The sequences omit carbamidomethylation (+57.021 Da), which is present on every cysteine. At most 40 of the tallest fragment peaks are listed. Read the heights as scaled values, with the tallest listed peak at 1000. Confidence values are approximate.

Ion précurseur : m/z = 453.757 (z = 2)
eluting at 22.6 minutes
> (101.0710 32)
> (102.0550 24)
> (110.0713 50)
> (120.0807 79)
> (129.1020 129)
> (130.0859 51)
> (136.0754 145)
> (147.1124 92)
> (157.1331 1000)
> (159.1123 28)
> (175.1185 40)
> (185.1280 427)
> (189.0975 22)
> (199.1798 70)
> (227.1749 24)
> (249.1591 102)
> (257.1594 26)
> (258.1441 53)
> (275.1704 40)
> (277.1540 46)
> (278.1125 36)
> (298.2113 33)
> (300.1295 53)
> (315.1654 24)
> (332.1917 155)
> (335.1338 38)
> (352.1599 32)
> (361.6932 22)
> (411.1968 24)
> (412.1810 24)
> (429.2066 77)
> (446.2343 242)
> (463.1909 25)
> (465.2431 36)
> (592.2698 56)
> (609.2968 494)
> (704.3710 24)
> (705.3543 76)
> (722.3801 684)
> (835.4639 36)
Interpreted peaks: 147.1124 (y1) | 275.1704 (y2) | 332.1917 (y3) | 446.2343 (y4) | 609.2968 (y5) | 722.3801 (y6) | 361.6932 (y6++) | 835.4639 (y7) | 185.1280 (b2) | 298.2113 (b3) | 129.1020 (y1-H2O) | 130.0859 (y1-NH3) | 257.1594 (y2-H2O) | 258.1441 (y2-NH3) | 315.1654 (y3-NH3) | 429.2066 (y4-NH3) | 592.2698 (y5-NH3) | 705.3543 (y6-NH3) | 157.1331 (a2) | 199.1798 (int. LL-CO) | 227.1749 (int. LL) | 249.1591 (int. LY-CO) | 277.1540 (int. LY) | 278.1125 (int. YN) | 300.1295 (int. NGQ) | 335.1338 (int. YNG) | 463.1909 (int. YNGQ) | 101.0710 (immonium Q) | 136.0754 (immonium Y)
Candidate peptides:
  ALLYNGQK (99%)
Backbone bonds with an ion: 7 of 7
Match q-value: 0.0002
Precursor neutral mass: 905.499 Da

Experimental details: Sample species: Actinia fragacea. Experimental condition: material: nematocysts; extract: SDT buffer protein extract, trypsin digest. The peptides come from proteins digested with trypsin. Spectra from Q Exactive HF.